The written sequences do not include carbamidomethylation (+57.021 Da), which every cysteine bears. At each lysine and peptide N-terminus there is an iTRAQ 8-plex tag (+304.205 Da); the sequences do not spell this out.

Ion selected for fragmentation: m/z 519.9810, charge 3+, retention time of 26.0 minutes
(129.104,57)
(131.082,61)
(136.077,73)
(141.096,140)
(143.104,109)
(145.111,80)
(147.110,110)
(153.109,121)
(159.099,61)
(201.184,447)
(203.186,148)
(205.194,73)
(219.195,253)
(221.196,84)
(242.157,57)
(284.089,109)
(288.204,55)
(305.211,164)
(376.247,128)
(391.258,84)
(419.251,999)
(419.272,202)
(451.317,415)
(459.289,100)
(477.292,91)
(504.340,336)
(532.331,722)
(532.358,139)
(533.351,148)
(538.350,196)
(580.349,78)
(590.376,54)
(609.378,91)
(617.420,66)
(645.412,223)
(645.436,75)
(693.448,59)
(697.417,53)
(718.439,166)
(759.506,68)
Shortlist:
#1 ATLQFLEK [99%]
Modified residues: only the fixed ones; Elemental formula: C58[13C]14H120N16[15N]2O19; Calculated monoisotopic mass: 1556.9388 Da; Precursor mass error: -11.3 ppm; Explained intensity: 30%; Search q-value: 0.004
Fragment annotation: 532.331 [y6-H2O++], 451.317 [y1], 718.439 [b4], 305.211 [intact tag], 376.247 [b1], 459.289 [b2-H2O], 477.292 [b2], 580.349 [y2], 693.448 [y3], 590.376 [b3]

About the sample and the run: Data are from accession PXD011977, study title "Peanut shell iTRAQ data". The sample was taken from Arachis hypogaea. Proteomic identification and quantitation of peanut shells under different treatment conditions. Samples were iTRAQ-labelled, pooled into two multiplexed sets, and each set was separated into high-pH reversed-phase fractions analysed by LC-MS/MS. The sample: run type: fraction series; material: shell; extract: high-pH reversed-phase peptide fraction; itraq channels: mixed treatment conditions. The proteins had been digested by trypsin. Measurements were performed with TripleTOF 5600 as the instrument.